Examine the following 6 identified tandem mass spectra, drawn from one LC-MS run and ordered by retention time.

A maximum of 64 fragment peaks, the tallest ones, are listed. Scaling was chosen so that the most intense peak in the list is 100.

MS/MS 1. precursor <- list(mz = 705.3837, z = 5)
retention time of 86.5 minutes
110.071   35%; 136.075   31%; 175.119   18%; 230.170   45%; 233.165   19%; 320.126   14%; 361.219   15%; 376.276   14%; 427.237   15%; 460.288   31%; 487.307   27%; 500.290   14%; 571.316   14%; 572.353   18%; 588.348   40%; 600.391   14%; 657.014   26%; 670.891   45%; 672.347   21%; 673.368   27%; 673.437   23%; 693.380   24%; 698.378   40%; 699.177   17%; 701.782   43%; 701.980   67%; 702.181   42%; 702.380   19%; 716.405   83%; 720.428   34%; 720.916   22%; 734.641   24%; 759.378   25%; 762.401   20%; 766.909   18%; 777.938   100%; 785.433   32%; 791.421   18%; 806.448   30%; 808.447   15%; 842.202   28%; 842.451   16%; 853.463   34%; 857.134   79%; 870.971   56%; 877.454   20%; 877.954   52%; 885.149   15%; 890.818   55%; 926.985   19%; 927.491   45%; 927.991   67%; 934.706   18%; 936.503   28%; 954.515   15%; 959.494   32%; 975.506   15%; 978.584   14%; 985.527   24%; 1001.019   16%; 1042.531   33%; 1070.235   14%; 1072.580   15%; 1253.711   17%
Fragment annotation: 175.119 -> y(1)+, 361.219 -> y(3)+, 460.288 -> y(4)+, 588.348 -> y(5)+, 716.405 -> y(6)+, 853.463 -> y(7)+, 427.237 -> y(7)++, 954.515 -> y(8)+, 720.916 -> y(10)++, 785.433 -> y(11)++, 657.014 -> y(15)+++, 1042.531 -> y(16)++, 487.307 -> b(3)+, 600.391 -> b(4)+, 500.290 -> b(8)++, 670.891 -> b(11)++, 720.428 -> b(12)++, 777.938 -> b(13)++, 806.448 -> b(14)++, 870.971 -> b(15)++, 927.991 -> b(16)++, 857.134 -> b(20)+++, 890.818 -> b(21)+++, 936.503 -> b(22)+++, 571.316 -> y(5)-NH3+, 701.782 -> precursor-H2O^5, 701.980 -> precursor-NH3^5, 110.071 -> immonium H, 230.170 -> cleaved tag, 702.181 -> precursor-NH3^5 iso1, 702.380 -> precursor-NH3^5 iso2
Top candidate: [+229.1629]-SGLLAGDRLVEVN[+0.9840]GENVEK[+229.1629]ETHQQVVSR
Match probability: 99%

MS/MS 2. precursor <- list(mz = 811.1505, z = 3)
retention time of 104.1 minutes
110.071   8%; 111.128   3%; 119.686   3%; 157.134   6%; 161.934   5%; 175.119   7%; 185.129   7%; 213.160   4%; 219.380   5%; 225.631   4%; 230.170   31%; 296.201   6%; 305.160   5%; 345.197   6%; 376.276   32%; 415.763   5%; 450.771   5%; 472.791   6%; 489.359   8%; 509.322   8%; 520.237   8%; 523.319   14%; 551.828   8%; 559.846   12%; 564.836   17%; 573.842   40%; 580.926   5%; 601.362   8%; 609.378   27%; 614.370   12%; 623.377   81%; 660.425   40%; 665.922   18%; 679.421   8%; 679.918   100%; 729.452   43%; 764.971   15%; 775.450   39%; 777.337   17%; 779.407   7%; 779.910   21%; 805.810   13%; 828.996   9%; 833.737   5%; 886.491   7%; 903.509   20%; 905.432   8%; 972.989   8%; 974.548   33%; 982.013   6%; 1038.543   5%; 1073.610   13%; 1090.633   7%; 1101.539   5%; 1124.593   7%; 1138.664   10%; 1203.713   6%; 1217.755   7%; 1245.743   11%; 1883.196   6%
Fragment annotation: 376.276 -> y(1)+, 489.359 -> y(2)+, 660.425 -> y(4)+, 775.450 -> y(5)+, 903.509 -> y(6)+, 974.548 -> y(7)+, 1073.610 -> y(8)+, 345.197 -> b(1)+, 472.791 -> b(4)++, 523.319 -> b(5)++, 573.842 -> b(6)++, 1245.743 -> b(7)+, 623.377 -> b(7)++, 679.918 -> b(8)++, 729.452 -> b(9)++, 764.971 -> b(10)++, 828.996 -> b(11)++, 886.491 -> y(6)-NH3+, 564.836 -> b(6)-H2O++, 614.370 -> b(7)-H2O++, 1217.755 -> a(7)+, 213.160 -> VL internal, 230.170 -> cleaved tag
Top candidate: [+229.1629]-DLK[+229.1629]ETTVLVAQN[+0.9840]GNIK[+229.1629]
Match probability: 99%

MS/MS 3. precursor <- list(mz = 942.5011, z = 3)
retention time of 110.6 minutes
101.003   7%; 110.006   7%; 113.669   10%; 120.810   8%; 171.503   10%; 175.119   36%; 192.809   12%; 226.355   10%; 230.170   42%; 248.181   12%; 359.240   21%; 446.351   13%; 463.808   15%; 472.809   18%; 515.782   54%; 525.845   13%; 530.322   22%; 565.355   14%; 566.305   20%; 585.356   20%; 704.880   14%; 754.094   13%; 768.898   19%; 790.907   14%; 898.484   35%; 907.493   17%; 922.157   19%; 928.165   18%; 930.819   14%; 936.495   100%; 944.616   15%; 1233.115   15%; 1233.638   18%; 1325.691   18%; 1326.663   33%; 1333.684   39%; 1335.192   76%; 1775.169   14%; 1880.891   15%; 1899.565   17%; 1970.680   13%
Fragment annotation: 175.119 -> y(1)+, 359.240 -> y(3)+, 944.616 -> y(6)+, 472.809 -> y(6)++, 530.322 -> y(7)++, 790.907 -> y(11)++, 515.782 -> b(7)++, 566.305 -> b(8)++, 768.898 -> b(11)++, 1880.891 -> b(14)+, 1233.638 -> b(17)++, 1325.691 -> b(19)++, 463.808 -> y(6)-H2O++, 1233.115 -> y(19)-NH3++, 936.495 -> precursor-NH3+++, 230.170 -> cleaved tag
Top candidate: [+229.1629]-LGLMRDDTIYENDDVK[+229.1629]EAIR with an M+1 precursor
Match probability: 90%

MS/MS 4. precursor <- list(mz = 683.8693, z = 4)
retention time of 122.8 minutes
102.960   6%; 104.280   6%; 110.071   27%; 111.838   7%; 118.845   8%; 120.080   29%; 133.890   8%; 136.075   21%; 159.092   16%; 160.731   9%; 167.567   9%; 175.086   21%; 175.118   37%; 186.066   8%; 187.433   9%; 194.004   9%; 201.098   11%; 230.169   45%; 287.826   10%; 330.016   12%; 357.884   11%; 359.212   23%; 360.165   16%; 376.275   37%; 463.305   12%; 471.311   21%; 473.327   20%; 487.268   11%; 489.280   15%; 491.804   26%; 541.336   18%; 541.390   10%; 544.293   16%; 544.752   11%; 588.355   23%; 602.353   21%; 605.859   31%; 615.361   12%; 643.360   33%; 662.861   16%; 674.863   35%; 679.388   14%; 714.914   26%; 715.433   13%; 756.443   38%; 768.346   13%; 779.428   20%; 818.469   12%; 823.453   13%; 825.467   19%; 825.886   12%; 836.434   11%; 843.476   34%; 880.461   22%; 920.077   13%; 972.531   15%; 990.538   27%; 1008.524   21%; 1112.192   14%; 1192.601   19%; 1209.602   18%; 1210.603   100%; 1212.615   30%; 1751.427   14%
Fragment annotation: 376.275 -> y(1)+, 491.804 -> y(7)++, 541.336 -> y(8)++, 605.859 -> y(9)++, 679.388 -> y(10)++, 714.914 -> y(11)++, 779.428 -> y(12)++, 471.311 -> b(2)+, 602.353 -> b(3)+, 715.433 -> b(4)+, 120.080 -> immonium F, 230.169 -> cleaved tag
Top candidate: [+229.1629]-IQMLDDTQEAFEVPQRAPGK[+229.1629] with an M+1 precursor
Match probability: 95%

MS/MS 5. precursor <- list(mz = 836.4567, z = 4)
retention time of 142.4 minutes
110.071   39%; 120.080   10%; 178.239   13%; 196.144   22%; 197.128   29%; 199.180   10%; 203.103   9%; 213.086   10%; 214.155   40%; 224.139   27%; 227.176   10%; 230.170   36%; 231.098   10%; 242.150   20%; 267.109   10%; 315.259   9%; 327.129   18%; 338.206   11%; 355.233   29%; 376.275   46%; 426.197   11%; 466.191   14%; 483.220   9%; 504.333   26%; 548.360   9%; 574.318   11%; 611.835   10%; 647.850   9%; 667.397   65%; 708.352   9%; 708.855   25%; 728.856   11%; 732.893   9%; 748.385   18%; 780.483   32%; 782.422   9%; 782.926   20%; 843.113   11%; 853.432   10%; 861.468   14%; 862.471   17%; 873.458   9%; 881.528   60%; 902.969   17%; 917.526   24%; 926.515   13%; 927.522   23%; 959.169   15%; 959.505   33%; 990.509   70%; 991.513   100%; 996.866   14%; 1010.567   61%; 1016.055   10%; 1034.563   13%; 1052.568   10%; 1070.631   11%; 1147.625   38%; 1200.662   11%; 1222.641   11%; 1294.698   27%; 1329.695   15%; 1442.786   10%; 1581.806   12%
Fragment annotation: 376.275 -> y(1)+, 504.333 -> y(2)+, 667.397 -> y(3)+, 780.483 -> y(4)+, 881.528 -> y(5)+, 1010.567 -> y(6)+, 1147.625 -> y(7)+, 574.318 -> y(7)++, 1294.698 -> y(8)+, 647.850 -> y(8)++, 1052.568 -> y(16)++, 959.169 -> y(23)+++, 996.866 -> y(24)+++, 1034.563 -> y(25)+++, 242.150 -> b(2)+, 355.233 -> b(3)+, 224.139 -> b(2)-H2O+, 338.206 -> b(3)-NH3+, 853.432 -> b(8)-NH3+, 1222.641 -> b(11)-NH3+, 902.969 -> b(17)-H2O++, 959.505 -> b(18)-H2O++, 1016.055 -> b(19)-H2O++, 1329.695 -> b(24)-H2O++, 214.155 -> a(2)+, 199.180 -> LL-CO internal, 203.103 -> ET-CO internal, 213.086 -> ET-H2O internal, 227.176 -> LL internal, 231.098 -> ET internal, 267.109 -> HE internal, 110.071 -> immonium H, 120.080 -> immonium F, 230.170 -> cleaved tag
Top candidate: QLLLTADDRVNPC[+57.0215]IGGVILFHETLYQK[+229.1629]
Match probability: 90%

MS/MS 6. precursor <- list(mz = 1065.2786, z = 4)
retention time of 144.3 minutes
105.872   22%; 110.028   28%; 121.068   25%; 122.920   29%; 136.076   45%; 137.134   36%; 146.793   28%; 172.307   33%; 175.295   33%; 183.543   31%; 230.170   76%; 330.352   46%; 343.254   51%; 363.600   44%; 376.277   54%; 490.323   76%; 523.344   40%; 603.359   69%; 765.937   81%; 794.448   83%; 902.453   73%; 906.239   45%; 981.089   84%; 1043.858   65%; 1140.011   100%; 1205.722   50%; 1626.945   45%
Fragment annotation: 376.277 -> y(1)+, 523.344 -> y(6)++, 1205.722 -> y(7)+, 603.359 -> y(7)++, 765.937 -> y(10)++, 794.448 -> y(11)++, 343.254 -> b(1)+, 490.323 -> b(2)+, 1140.011 -> b(18)++, 136.076 -> immonium Y, 230.170 -> cleaved tag
Top candidate: [+229.1629]-LFPEGLDQTDMHGDSEYNIMFGPDIC[+57.0215]GPGTK[+229.1629]K[+229.1629] with an M+1 precursor
Match probability: 90%

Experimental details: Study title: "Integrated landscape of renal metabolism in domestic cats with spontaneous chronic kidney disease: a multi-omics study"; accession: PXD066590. The specimen is from Felis catus. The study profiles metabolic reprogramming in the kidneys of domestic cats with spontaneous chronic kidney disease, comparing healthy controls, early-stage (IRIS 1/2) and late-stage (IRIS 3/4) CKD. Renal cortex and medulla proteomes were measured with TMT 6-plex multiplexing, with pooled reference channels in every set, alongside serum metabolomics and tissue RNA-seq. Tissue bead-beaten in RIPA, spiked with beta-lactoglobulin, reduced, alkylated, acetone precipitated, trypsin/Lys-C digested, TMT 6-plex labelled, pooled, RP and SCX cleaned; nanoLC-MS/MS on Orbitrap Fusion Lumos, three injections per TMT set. Sample details: material: kidney medulla. Peptides were produced with trypsin as the protease. Source instrument: Orbitrap Fusion Lumos.